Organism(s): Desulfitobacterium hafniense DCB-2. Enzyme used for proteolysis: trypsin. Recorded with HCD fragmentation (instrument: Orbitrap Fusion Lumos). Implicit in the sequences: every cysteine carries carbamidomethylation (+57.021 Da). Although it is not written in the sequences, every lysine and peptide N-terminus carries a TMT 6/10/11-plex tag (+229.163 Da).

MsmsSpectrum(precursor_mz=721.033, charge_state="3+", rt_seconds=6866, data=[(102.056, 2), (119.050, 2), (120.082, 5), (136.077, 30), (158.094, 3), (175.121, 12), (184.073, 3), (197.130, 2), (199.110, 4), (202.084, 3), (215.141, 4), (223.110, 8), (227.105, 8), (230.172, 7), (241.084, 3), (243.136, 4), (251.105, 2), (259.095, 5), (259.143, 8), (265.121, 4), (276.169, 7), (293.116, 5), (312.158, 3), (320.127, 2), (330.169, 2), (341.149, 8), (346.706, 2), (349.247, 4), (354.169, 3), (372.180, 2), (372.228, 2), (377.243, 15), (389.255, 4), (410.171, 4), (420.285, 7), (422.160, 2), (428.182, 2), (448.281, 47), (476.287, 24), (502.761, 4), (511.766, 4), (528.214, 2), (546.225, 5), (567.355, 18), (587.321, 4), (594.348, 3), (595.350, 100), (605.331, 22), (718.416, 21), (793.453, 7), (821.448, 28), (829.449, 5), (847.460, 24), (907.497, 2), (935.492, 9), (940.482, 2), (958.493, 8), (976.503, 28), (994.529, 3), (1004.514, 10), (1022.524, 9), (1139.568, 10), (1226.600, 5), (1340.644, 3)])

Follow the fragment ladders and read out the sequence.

Precursor neutral mass is 2160.077 Da (m/z 721.033, charge state 3+).

y ladder, starting at 19.018 for water plus a proton, read from the C-terminus:
y1 175.121: +156.103 = R
y2 276.169: +101.048 = T
y3 389.255: +113.086 = L/I
y4 476.287: +87.032 = S
y5 605.331: +129.044 = E
y6 718.416: +113.085 = L/I
y7 847.460: +129.044 = E
y8 976.503: +129.043 = E
y9 1139.568: +163.065 = Y
y10 1226.600: +87.032 = S
y11 1340.644: +114.044 = N
Taking the last y ion from MH+ leaves 820.44 = unidentified residues

The b ions, taken from the N-terminus, build up from a proton (1.007):
b1 377.243: +376.236 = F with the terminal +229.16
b2 448.281: +71.038 = A
b3 595.350: +147.069 = F
b5 821.448: +226.098 = perhaps E + P (order unknown)
b6 935.492: +114.044 = N
b7 1022.524: +87.032 = S

So far the sequence reads FAF[226.098 Da]NSYEELESLTR, with masses in place of the unread parts. I and L are not distinguished.

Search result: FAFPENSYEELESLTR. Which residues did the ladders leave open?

PE accounts for the 226.098 gap (calc. 226.095).
Whole peptide: calculated 2160.058 Da, measured 2160.077.

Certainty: 0.99
Ions assigned: 102.056 -> immonium E; 120.082 -> immonium F; 136.077 -> immonium Y; 158.094 -> y1-NH3; 175.121 -> y1; 184.073 -> internal NS-H2O; 197.130 -> internal LT-H2O; 199.110 -> internal PE-CO; 202.084 -> internal NS; 215.141 -> internal LT; 223.110 -> internal SY-CO; 227.105 -> internal PE; 230.172 -> intact tag; 241.084 -> internal EE-H2O; 243.136 -> internal EL; 251.105 -> internal SY; 259.095 -> internal EE; 259.143 -> y2-NH3; 265.121 -> internal YE-CO; 276.169 -> y2; 293.116 -> internal YE; 312.158 -> internal LES-H2O; 330.169 -> internal LES; 341.149 -> internal PEN; 349.247 -> a1; 354.169 -> internal EEL-H2O; 372.180 -> internal EEL; 372.228 -> y3-NH3; 377.243 -> b1; 389.255 -> y3; 420.285 -> a2; 422.160 -> internal YEE; 428.182 -> internal PENS; 448.281 -> b2; 476.287 -> y4; 567.355 -> a3; 587.321 -> y5-H2O; 595.350 -> b3; 605.331 -> y5; 718.416 -> y6; 793.453 -> a5; 821.448 -> b5; 829.449 -> y7-H2O; 847.460 -> y7; 907.497 -> a6; 935.492 -> b6; 958.493 -> y8-H2O; 976.503 -> y8; 994.529 -> a7; 1004.514 -> b7-H2O; 1022.524 -> b7; 1139.568 -> y9; 1226.600 -> y10; 1340.644 -> y11